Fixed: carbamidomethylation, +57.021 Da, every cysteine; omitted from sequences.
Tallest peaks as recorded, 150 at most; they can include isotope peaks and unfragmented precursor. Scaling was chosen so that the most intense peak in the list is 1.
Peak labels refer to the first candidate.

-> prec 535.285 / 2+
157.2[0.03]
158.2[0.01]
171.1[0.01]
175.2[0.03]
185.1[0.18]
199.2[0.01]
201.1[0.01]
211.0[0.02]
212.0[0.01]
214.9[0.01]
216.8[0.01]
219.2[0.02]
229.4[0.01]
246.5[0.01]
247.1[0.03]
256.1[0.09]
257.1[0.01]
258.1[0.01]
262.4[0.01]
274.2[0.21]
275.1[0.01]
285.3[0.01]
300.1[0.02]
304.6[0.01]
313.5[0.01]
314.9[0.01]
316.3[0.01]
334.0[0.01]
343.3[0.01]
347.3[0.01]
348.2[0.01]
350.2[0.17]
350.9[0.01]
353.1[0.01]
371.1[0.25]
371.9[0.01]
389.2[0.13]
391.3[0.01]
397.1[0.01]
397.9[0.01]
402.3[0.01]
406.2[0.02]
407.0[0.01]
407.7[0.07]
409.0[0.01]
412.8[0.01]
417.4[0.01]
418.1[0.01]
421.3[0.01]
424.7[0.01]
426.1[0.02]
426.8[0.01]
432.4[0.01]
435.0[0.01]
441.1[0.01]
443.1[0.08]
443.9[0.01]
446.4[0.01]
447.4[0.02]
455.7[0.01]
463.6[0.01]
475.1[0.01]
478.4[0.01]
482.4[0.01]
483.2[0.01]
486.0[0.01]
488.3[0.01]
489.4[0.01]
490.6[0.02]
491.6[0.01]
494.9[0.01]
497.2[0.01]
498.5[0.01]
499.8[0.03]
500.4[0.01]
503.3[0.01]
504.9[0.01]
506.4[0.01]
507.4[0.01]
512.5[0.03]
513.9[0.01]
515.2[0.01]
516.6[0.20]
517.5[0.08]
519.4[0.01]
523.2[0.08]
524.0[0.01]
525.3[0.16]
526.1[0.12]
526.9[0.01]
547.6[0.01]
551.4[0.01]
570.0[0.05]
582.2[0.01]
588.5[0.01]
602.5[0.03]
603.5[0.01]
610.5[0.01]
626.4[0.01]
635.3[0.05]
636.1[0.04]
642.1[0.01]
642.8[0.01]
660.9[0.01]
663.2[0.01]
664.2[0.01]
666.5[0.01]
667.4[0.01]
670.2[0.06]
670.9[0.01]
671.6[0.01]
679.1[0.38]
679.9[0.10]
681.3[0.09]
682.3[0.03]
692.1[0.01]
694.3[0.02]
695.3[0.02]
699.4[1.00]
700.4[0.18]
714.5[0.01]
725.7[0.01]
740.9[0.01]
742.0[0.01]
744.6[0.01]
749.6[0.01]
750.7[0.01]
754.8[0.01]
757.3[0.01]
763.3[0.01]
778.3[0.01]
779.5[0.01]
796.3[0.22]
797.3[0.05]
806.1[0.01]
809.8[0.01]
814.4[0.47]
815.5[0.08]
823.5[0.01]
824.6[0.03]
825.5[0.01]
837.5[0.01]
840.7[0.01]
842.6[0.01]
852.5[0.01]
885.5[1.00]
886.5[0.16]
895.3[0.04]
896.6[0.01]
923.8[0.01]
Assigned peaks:
mz,ion
175.2,y1
185.1,b2
256.1,b3
274.2,y2
350.2,y6²⁺
371.1,b4
371.9,b4+i
389.2,y3
407.7,y7²⁺
499.8,y9²⁺
681.3,b7
699.4,y6
700.4,y6+i
796.3,b8
814.4,y7
815.5,y7+i
885.5,y8
886.5,y8+i
895.3,b9
First choice: ALADPNVDVR (confidence 99%)
Modifications: none
Chemical formula: C45H76N14O16
Calculated mass: 1068.5564 Da
Share of listed intensity explained: 64%
Bond coverage: 7 of 9
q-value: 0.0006

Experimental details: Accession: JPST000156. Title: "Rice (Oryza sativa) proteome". The sample derives from Oryza sativa. Cleaved with trypsin. The spectra were recorded on LTQ Orbitrap. Low-resolution MS/MS; allow 0.5 m/z on fragment masses.